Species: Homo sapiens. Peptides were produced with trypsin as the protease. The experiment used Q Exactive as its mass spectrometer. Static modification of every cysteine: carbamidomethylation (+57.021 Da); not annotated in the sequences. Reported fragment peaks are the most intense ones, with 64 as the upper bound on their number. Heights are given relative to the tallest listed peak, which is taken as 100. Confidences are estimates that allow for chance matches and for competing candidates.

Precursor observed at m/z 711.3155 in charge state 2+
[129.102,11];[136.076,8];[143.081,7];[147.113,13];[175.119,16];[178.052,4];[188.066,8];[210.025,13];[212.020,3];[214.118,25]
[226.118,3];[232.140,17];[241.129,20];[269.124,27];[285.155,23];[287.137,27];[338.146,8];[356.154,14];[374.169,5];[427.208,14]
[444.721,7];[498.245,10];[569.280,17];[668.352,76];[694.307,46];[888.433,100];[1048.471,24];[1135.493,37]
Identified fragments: {"y(1) +R": 175.119, "y(2) +G": 232.140, "y(8)": 888.433, "y(8)²⁺": 444.721, "y(9) +C": 1048.471, "y(10) +S": 1135.493, "b(2) +[+43.0058]-GS": 188.066, "b(3) +V": 287.137, "b(4) +S": 374.169, "b(3)-H2O": 269.124, "b(4)-H2O": 356.154}
Leading candidate: [+43.0058]-GSVSCPTCQAVGR (likely, 80%)